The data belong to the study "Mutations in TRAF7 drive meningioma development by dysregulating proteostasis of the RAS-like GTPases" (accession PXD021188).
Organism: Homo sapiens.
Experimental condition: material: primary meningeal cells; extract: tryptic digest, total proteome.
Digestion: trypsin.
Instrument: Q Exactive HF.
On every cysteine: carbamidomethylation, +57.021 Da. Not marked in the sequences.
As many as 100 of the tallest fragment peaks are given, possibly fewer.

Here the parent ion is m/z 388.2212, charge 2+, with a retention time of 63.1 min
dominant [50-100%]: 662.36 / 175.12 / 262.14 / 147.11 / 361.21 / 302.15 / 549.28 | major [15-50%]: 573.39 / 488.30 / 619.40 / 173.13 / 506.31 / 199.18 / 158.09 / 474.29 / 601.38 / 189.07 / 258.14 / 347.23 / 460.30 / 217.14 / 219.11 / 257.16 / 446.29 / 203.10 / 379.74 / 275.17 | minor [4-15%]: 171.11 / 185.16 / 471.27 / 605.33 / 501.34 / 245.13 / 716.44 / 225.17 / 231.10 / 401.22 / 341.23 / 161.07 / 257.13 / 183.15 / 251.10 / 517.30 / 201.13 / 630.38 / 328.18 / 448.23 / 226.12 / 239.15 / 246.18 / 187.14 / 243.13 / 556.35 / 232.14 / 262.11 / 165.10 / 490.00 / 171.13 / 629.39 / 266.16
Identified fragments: 147.11 y1 | 262.14 y2 | 361.21 y3 | 474.29 y4 | 605.33 y5 | 662.36 y6 | 171.11 b2 | 302.15 b3 | 328.18 internal IVD | 401.22 internal GMIV
Putative IDs:
  LGMIVDK (near certain)
PTMs: none
Formula: C34H62N8O10S
Calculated mass: 774.4310 Da
Mass error: -4.0 ppm
Share of listed intensity explained: 35%
Bonds covered: 6 of 6
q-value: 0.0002